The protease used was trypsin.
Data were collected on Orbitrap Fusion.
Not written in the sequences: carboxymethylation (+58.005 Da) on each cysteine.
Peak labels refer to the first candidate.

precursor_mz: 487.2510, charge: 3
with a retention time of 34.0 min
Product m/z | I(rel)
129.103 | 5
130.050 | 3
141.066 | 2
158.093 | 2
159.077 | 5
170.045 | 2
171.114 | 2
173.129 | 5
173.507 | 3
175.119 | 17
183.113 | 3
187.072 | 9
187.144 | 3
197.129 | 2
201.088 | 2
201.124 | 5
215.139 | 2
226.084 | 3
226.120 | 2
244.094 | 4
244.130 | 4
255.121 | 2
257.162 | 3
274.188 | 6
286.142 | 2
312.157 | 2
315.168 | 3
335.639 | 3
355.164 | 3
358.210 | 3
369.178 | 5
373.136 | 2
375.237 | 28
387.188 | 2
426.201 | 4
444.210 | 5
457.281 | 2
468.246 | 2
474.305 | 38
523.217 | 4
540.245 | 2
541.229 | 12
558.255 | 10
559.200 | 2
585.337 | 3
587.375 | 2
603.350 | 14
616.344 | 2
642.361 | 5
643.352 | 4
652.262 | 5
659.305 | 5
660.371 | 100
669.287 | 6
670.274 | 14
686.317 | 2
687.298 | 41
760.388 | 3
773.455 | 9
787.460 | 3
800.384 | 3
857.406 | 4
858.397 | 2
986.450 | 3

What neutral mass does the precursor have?
That works out to 1458.731 Da: (m/z − 1.00728) × 3.

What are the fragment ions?
175.119	y1
274.188	y2
375.237	y3
474.305	y4
603.350	y5
660.371	y6
773.455	y7
244.130	b2
315.168	b3
444.210	b4
558.255	b5
687.298	b6
800.384	b7
857.406	b8
986.450	b9
158.093	y1-NH3
257.162	y2-NH3
358.210	y3-NH3
457.281	y4-NH3
585.337	y5-H2O
642.361	y6-H2O
226.120	b2-H2O
426.201	b4-H2O
540.245	b5-H2O
541.229	b5-NH3
669.287	b6-H2O
670.274	b6-NH3
335.639	b6-NH3++
659.305	a6
159.077	internal-N[Deamidated]A-CO
171.114	internal-LG
173.129	internal-VT-CO
183.113	internal-VT-H2O
187.072	internal-N[Deamidated]A
201.088	internal-AE
201.124	internal-VT
226.084	internal-EN-H2O
244.094	internal-EN
286.142	internal-GEV
373.136	internal-ENE
387.188	internal-GEVT

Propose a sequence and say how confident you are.
KN[Deamidated]AENELGEVTVR
Match probability: 99%

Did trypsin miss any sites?
1 in total, after K1.